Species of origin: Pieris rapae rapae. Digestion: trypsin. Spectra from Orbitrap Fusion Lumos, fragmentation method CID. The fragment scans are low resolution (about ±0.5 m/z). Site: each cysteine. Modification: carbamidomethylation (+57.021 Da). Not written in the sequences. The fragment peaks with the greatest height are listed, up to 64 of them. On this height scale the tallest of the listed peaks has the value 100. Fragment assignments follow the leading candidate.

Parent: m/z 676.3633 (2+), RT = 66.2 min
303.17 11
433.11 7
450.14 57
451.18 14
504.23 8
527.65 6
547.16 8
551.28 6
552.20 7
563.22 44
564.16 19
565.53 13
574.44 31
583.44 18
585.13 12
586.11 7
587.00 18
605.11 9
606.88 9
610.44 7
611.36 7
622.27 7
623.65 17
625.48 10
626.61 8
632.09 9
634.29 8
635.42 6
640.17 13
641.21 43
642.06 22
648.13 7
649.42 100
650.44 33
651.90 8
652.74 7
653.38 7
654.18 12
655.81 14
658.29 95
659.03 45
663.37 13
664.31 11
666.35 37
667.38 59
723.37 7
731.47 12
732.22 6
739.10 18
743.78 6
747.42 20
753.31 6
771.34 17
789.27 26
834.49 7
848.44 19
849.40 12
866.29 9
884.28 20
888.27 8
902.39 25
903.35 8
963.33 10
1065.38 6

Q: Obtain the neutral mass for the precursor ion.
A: Using (m/z − 1.00728) × 2, the mass is 1350.712 Da.

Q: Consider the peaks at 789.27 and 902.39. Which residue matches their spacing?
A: The distance between the peaks is 113.12, which fits the residue mass of leucine or isoleucine (L/I), 113.08.

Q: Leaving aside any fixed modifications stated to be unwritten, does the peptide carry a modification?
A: Negative.

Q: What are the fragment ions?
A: y2+ +QR = 303.17 | y3+ +F = 450.14 | y4+ +I = 563.22 | y6+ +AI = 747.42 | y7+ +T = 848.44 | y8+ +D = 963.33 | y10++ +TT = 583.44 | b5+ = 504.23 | b6+ +T = 605.11 | b8+ +AI = 789.27 | b9+ +I = 902.39 | y3-NH3+ = 433.11 | y5-H2O+ = 658.29 | b8-H2O+ = 771.34 | precursor-H2O++ = 667.38 | y3+ iso1 = 451.18 | y4+ iso1 = 564.16 | y7+ iso1 = 849.40 | b9+ iso1 = 903.35

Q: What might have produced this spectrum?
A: VSTTDTAIIFQR (prob. 0.99)

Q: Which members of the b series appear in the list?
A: b5, b6, b8 and b9.